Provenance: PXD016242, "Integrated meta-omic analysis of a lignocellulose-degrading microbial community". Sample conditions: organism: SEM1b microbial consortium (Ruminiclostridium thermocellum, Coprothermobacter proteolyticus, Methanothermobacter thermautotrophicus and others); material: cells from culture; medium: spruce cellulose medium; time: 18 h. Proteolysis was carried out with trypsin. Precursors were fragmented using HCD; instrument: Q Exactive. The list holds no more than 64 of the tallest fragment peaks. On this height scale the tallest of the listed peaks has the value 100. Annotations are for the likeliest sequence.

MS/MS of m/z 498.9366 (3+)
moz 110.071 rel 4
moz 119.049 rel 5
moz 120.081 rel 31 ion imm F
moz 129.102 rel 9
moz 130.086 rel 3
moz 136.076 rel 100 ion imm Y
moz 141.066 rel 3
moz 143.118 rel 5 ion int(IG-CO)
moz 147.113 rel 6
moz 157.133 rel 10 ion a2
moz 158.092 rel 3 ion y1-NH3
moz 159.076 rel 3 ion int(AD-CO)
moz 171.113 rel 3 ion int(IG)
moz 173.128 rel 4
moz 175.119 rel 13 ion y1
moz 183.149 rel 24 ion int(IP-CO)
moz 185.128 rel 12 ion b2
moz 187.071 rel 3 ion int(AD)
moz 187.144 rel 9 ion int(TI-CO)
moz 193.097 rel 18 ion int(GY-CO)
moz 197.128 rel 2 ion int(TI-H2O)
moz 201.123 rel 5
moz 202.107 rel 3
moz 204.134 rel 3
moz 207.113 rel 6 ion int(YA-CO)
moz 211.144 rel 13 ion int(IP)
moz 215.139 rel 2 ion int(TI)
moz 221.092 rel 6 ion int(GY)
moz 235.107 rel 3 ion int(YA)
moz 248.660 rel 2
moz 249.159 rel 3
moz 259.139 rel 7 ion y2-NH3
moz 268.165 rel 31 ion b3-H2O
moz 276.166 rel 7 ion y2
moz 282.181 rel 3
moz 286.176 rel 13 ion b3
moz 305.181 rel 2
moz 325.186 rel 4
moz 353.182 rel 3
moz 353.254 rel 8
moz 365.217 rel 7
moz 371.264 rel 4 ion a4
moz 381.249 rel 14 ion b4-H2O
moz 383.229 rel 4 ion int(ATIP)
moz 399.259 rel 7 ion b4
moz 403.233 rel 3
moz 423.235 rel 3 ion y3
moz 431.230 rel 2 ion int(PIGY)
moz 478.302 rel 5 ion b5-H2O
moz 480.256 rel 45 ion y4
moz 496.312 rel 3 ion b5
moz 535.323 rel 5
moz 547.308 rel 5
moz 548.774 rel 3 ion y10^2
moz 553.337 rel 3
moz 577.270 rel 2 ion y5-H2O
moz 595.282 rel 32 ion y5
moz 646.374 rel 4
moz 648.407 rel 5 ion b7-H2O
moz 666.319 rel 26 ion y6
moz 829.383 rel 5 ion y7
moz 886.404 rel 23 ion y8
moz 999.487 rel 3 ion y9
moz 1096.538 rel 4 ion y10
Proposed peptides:
* IATIPIGYADGFTR [secure]
Modifications: none
Chemical formula: C69H107N17O20
Explained intensity: 84%
Cleavages seen: 12 of 13
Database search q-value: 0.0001
Protein match: Alanine racemase (SAMN05660923_01007, A0A1H2V3N4)
Organism: Tepidimicrobium xylanilyticum
Observed mass: 1493.788 Da
Order not fixed by the main ion series: I1-A2